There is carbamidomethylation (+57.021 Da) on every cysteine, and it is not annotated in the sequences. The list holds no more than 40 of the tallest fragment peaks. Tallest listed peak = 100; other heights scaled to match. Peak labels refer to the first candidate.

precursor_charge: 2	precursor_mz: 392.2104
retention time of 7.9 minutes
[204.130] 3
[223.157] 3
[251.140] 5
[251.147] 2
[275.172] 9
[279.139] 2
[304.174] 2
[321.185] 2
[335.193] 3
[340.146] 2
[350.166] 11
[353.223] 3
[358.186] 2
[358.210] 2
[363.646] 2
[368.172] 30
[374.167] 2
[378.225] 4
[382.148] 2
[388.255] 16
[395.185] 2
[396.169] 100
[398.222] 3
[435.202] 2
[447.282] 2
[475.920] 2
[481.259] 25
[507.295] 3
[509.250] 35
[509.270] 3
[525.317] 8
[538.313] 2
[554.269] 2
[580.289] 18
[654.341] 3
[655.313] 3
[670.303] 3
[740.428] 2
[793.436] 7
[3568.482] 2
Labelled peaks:
mz,ion
275.172,y3
388.255,y4
525.317,y5
396.169,b3
509.250,b4
580.289,b5
368.172,a3
481.259,a4
398.222,internal FHL
First choice: [-17.0265]-QFHLAGK
Probability correct: 98%
Not ruled out: none
Mods: cyclisation to pyroglutamate on the N-terminus | Monoisotopic mass: 782.4075 Da | Precursor mass error: -1.6 ppm | Bond coverage: 4 of 6 | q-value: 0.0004 | Measured neutral mass: 782.406 Da

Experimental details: Material from Adineta vaga was analysed. The sample: material: whole animal soluble protein extract. Protease used: trypsin. MS/MS acquired on timsTOF Pro.